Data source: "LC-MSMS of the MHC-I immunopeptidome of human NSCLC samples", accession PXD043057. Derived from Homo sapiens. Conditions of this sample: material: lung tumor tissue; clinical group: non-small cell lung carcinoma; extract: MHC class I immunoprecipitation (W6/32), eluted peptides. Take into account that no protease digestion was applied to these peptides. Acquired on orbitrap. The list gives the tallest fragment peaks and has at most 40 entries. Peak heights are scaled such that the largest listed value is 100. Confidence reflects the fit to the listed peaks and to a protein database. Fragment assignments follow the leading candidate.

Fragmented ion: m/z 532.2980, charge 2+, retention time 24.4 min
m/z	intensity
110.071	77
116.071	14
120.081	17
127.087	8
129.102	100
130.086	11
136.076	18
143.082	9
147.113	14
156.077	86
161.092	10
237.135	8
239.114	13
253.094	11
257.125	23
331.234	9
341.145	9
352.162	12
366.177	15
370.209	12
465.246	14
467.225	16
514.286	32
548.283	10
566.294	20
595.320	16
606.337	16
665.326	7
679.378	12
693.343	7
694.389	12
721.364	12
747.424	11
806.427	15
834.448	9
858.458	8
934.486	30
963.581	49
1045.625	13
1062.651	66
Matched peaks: {"110.071": "Imm-H", "156.077": "y1+", "239.114": "y2-H2O+", "257.125": "y2+", "352.162": "int DHV", "366.177": "int LDH", "370.209": "y3+", "465.246": "int LDHV", "467.225": "int TLDH", "595.320": "b5+", "606.337": "y5+", "694.389": "b6+", "721.364": "y6+", "834.448": "y7+"}
Best match: KTLDHVLTH (0.99)
Chemical formula: C47H78N14O14
Bonds covered: 7 of 8
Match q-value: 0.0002
Organism: Homo sapiens
Neutral mass: 1062.581 Da